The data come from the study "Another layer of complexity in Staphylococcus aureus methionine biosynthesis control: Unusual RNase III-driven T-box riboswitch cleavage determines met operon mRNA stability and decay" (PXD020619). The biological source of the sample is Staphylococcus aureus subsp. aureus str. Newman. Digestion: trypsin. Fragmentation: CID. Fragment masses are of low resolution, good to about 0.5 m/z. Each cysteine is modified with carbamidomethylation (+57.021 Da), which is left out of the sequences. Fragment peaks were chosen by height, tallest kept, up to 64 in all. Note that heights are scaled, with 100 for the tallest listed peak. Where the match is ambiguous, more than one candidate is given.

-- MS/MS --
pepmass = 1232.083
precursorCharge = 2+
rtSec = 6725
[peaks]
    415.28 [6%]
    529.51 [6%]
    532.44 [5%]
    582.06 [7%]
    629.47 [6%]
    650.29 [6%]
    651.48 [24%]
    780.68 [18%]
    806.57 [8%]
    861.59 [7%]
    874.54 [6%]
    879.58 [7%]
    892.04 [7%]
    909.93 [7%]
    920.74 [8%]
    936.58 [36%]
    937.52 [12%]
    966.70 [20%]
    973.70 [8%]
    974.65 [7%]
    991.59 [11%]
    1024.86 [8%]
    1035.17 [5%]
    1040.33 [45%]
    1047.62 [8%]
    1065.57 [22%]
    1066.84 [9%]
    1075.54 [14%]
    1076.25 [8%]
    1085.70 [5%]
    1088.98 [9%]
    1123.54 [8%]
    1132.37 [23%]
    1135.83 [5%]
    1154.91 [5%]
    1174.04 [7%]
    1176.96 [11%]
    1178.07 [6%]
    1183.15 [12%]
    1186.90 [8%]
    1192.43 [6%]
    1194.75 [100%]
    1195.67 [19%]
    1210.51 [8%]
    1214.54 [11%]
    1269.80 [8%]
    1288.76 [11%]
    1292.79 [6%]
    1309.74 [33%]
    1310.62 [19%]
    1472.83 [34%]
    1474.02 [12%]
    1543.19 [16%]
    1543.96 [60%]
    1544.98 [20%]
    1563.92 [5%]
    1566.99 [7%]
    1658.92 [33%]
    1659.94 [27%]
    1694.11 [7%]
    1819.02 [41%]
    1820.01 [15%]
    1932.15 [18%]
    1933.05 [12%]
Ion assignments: b5 (532.44), y6 (651.48), y7 (780.68), y8-H2O (861.59), y8 (879.58), y16++ (909.93), b8 (920.74), y9 (936.58), y9 isotope (937.52), y17++ (966.70), b9-H2O (973.70), b9 (991.59), y18++ (1040.33), y10-H2O (1047.62), y10 (1065.57), y19-H2O++ (1066.84), y19++ (1075.54), y20++ (1132.37), b10 (1154.91), y11 (1194.75), y11 isotope (1195.67), b11 (1269.80), y12-NH3 (1292.79), y12 (1309.74), y12 isotope (1310.62), y13 (1472.83), y13 isotope (1474.02), y14 (1543.96), y14 isotope (1544.98), b14-H2O (1566.99), y15 (1658.92), y15 isotope (1659.94), y16 (1819.02), y16 isotope (1820.01), y17 (1932.15), y17 isotope (1933.05)
Peptide candidates:
#1 VTLAFLCDAYDEEGVEGSK(+8.01)DAR(+10.01)	secure
Mods: a heavy SILAC label on K19 and a heavy SILAC label on R22; Theoretical neutral mass: 2462.1390 Da; Matched intensity: 78%; Organism: Staphylococcus aureus; Residues the ladder does not order: V1-T2, G17-R22